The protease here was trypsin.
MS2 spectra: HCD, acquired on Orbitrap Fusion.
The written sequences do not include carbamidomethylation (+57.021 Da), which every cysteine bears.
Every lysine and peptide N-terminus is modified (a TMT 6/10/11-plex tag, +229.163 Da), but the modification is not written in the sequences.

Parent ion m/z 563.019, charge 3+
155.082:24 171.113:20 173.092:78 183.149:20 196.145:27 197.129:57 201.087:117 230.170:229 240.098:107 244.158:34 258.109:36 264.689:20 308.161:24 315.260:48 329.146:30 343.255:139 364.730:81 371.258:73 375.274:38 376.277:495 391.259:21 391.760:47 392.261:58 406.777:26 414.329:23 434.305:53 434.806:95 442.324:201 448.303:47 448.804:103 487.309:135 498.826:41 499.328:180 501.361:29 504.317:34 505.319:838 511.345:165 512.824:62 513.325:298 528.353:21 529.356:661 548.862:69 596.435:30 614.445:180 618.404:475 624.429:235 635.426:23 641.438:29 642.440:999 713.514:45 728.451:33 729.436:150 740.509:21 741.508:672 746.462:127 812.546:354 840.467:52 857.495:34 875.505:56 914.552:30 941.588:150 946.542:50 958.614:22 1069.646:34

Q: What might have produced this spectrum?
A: LVSIVAEQLEK (prob. 99%)

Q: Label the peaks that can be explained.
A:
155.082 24 none
171.113 20 internal-VA
173.092 78 internal-AE-CO
183.149 20 none
196.145 27 none
197.129 57 none
201.087 117 internal-AE
230.170 229 intact tag
240.098 107 internal-EQ-H2O
244.158 34 y2-H2O++
258.109 36 internal-EQ
264.689 20 none
308.161 24 none
315.260 48 a1
329.146 30 internal-AEQ
343.255 139 b1
364.730 81 y4-H2O++
371.258 73 none
375.274 38 none
376.277 495 y1
391.259 21 none
391.760 47 none
392.261 58 none
406.777 26 none
414.329 23 a2
434.305 53 none
434.806 95 none
442.324 201 b2
448.303 47 none
448.804 103 none
487.309 135 y2-H2O
498.826 41 none
499.328 180 none
501.361 29 a3
504.317 34 none
505.319 838 y2
511.345 165 b3-H2O
512.824 62 none
513.325 298 none
528.353 21 none
529.356 661 b3
548.862 69 none
596.435 30 none
614.445 180 a4
618.404 475 y3
624.429 235 b4-H2O
635.426 23 none
641.438 29 none
642.440 999 b4
713.514 45 a5
728.451 33 y4-H2O
729.436 150 y4-NH3
740.509 21 none
741.508 672 b5
746.462 127 y4
812.546 354 b6
840.467 52 none
857.495 34 y5-H2O
875.505 56 y5
914.552 30 none
941.588 150 b7
946.542 50 y6
958.614 22 none
1069.646 34 b8

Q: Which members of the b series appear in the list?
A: b1, b2, b3, b4, b5, b6, b7 and b8.